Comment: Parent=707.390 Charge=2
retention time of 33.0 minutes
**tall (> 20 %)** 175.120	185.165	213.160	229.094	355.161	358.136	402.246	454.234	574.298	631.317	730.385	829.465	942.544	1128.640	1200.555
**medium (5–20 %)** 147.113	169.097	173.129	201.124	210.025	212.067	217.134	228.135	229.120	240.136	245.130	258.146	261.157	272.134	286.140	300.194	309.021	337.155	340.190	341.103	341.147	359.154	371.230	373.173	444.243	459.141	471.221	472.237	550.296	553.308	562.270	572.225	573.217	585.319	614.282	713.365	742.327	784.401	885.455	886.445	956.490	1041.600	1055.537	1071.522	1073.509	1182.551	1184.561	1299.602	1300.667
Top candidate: DGISVIVVGGDINR (0.99)
Mods: none | Intensity explained: 64% | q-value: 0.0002 | Measured neutral mass: 1412.765 Da
Identified fragments:
internal IS-CO: 173.129
y(1): 175.120
internal VI-CO: 185.165
internal IS: 201.124
internal VI: 213.160
internal IN: 228.135
internal DI: 229.120
a(3): 258.146
y(2)-NH3: 272.134
b(3): 286.140
internal ISV: 300.194
b(4)-H2O: 355.161
b(4): 373.173
y(3): 402.246
a(5): 444.243
b(5)-H2O: 454.234
b(5): 472.237
y(5): 574.298
b(6): 585.319
y(6)-NH3: 614.282
y(6): 631.317
y(7)-NH3: 713.365
y(7): 730.385
y(8): 829.465
y(9): 942.544
y(10): 1041.600
y(11): 1128.640

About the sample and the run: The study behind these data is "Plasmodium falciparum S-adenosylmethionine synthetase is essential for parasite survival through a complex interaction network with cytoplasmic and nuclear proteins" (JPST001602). Experimental condition: organism: Plasmodium falciparum; strain: NF54; extract: streptavidin pull-down of biotinylated proteins; method: nanoLC-MS/MS Orbitrap Exploris 480 DDA positive mode. Enzyme: trypsin. Dissociation method: HCD.